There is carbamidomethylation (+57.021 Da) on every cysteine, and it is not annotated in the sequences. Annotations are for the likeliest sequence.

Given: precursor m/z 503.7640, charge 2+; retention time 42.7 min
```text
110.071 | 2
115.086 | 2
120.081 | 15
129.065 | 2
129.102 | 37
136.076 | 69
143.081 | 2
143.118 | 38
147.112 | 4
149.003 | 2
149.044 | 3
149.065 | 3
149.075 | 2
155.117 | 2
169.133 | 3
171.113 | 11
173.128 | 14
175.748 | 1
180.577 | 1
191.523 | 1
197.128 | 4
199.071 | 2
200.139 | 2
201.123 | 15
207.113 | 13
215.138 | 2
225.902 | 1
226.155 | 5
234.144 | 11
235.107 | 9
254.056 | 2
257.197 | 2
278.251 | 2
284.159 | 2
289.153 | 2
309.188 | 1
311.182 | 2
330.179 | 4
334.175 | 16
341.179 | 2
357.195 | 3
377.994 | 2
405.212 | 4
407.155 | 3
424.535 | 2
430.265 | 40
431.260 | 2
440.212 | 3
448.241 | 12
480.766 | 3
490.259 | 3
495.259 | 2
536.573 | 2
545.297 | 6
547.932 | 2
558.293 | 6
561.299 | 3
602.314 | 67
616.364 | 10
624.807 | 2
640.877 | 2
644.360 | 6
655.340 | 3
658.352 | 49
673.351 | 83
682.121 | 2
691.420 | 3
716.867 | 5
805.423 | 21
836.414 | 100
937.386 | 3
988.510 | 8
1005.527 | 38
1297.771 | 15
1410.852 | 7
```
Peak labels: {"147.112": "y1 +K", "234.144": "y2 +S", "430.265": "y4 +PV", "545.297": "y5 +D", "602.314": "y6 +G", "673.351": "y7 +A", "836.414": "y8 +Y", "171.113": "b2 +GL", "334.175": "b3 +Y", "405.212": "b4 +A", "129.102": "y1-H2O", "655.340": "y7-H2O", "143.118": "a2", "129.065": "int. AG", "169.133": "int. PV-CO", "197.128": "int. PV", "207.113": "int. YA-CO", "235.107": "int. YA", "284.159": "int. PVS", "407.155": "int. YAGD", "136.076": "immonium Y"}
Sequence: GLYAGDPVSK
Assignment confidence: very high
Also possible: none
Modified residues: none
Molecular formula: C45H71N11O15
Precursor error: +0.3 ppm
Bonds covered: 7 of 9
Taxon: Homo sapiens
Observed mass: 1005.513 Da

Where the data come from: The sample material stems from Homo sapiens. Detergent lysis, W6/32 anti-HLA class I immunoprecipitation, acid elution, reversed-phase prefractionation pooled into two fractions (odd/even), nano-UPLC-MS/MS on Orbitrap Fusion Lumos, unspecific cleavage, label-free. No protease was added before measurement. Measured on Orbitrap Fusion Lumos.